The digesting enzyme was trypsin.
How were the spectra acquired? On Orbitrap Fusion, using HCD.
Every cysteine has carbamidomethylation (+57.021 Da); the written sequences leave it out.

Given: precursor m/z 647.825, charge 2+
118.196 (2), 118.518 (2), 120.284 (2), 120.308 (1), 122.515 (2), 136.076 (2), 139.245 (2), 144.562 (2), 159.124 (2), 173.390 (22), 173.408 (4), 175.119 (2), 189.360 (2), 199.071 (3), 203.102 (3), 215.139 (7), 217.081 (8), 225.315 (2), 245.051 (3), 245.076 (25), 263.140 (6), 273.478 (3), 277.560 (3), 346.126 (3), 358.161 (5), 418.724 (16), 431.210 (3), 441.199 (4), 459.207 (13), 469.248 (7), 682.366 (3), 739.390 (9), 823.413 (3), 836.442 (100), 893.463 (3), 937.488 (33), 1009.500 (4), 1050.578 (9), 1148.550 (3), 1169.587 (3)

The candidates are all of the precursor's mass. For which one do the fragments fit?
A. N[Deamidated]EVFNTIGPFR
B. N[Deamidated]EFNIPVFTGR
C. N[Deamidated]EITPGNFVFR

Candidate C: N[Deamidated]EITPGNFVFR.

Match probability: 98%
Marked peaks: 836.442 = y7, 937.488 = y8, 245.076 = b2, 418.724 = y7²⁺, 459.207 = b4, 739.390 = y6, 1050.578 = y9, 217.081 = a2, 215.139 = int. IT, 469.248 = y8²⁺, 358.161 = b3, 441.199 = b4-H2O, 682.366 = y5, 431.210 = a4, 175.119 = y1